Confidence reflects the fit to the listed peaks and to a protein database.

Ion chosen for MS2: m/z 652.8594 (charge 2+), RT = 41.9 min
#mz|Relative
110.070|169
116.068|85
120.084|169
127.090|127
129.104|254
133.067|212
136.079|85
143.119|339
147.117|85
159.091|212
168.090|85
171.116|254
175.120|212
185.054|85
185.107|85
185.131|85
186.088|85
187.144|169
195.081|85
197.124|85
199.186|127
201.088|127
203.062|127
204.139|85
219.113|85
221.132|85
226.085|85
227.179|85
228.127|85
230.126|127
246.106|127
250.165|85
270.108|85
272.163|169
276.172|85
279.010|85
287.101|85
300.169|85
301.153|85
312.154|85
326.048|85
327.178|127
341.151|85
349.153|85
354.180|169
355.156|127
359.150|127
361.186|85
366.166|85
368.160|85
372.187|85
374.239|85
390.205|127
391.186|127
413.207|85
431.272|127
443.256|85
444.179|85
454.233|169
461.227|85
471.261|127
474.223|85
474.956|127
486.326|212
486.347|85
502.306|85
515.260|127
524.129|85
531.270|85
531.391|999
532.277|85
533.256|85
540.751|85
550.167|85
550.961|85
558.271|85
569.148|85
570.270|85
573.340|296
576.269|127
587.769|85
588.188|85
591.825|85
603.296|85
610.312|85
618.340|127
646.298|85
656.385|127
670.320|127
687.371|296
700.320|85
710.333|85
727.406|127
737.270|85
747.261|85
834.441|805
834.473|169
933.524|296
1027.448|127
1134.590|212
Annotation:
| m/z | ion |
|---|---|
| 374.239 | y3 |
| 502.306 | y5 |
| 573.340 | y6 |
| 687.371 | y7 |
| 834.441 | y8 |
| 933.524 | y9 |
| 1134.590 | y11 |
| 171.116 | b2 |
| 372.187 | b4 |
| 471.261 | b5 |
| 129.104 | y1-H2O |
| 354.180 | b4-H2O |
| 355.156 | b4-NH3 |
| 454.233 | b5-NH3 |
| 143.119 | a2 |
| 301.153 | int. SNV |
| 361.186 | int. NVF |
Leading candidate: GLSNVFNAAGLNK
Assignment confidence: very high, 99%
Matched intensity: 28%; Bonds covered: 7 of 12; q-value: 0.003

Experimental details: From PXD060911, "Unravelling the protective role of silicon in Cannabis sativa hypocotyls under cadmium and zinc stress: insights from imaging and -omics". Organism of origin: Cannabis sativa. Sample conditions: material: hypocotyl; treatment: cadmium + silicon. Protease for the digest: trypsin. Fragmentation by CID; spectra measured on TripleTOF 6600.